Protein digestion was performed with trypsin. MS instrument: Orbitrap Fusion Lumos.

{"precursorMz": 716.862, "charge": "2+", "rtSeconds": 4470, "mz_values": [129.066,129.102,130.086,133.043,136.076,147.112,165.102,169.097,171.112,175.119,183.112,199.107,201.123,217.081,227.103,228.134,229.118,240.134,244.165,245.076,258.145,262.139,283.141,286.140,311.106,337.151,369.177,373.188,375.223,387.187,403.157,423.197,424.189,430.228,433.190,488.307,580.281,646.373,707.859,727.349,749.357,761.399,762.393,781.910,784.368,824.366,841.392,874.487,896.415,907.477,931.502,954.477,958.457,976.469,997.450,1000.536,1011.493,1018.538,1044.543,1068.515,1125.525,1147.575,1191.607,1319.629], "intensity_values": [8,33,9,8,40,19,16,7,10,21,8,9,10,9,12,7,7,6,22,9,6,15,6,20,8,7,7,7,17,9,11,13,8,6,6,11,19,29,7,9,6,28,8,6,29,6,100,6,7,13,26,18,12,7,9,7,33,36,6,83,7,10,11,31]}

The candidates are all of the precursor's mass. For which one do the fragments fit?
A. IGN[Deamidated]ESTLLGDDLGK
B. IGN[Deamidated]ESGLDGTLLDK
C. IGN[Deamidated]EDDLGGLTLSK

B. In terms of matched b and y ions, the counts are 7 for A, 13 for B and 6 for C.

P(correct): 0.99
Matched peaks:
1018.538 y(10)
129.102 y(1)-H2O
1319.629 y(13)
646.373 y(6)
761.399 y(7)
931.502 y(9)
286.140 b(3)
147.112 y(1)
375.223 y(3)
262.139 y(2)
488.307 y(4)
171.112 b(2)
1147.575 y(11)
130.086 y(1)-NH3
387.187 internal-ESGL
1000.536 y(10)-H2O
707.859 prec-H2O 2+
258.145 a(3)
874.487 y(8)